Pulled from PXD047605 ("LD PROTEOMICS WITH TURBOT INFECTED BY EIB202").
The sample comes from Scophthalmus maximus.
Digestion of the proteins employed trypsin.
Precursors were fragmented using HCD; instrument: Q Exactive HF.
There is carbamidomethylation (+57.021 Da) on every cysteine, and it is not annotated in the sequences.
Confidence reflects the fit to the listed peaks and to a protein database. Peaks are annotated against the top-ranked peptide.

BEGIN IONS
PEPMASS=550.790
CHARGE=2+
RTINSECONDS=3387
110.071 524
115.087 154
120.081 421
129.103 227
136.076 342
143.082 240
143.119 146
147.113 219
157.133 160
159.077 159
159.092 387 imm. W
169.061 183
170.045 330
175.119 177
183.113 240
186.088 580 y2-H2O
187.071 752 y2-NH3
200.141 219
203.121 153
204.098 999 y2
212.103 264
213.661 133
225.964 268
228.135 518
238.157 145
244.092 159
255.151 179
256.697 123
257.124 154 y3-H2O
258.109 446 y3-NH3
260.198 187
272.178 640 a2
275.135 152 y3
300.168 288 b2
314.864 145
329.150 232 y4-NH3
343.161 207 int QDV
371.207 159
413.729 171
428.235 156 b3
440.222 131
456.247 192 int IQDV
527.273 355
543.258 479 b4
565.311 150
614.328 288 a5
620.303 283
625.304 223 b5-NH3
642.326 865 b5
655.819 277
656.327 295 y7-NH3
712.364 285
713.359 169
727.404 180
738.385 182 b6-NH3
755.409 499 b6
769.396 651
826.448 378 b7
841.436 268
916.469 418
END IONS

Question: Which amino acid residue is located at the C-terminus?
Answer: Alanine, A.

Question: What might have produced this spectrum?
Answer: WIQDVLAANA - 99%

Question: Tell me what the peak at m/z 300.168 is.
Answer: Assignment for m/z 300.168: b2, i.e. the first 2 residues (WI), charge 1+.

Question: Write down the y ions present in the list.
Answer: y2 and y3.

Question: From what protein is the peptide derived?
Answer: Peptidase S1 domain-containing protein (LOC118312727, A0A8D3CGU8), residues 251 to 260.

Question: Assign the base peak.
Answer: m/z 204.098: y2, the last 2 residues (NA), charge 1+.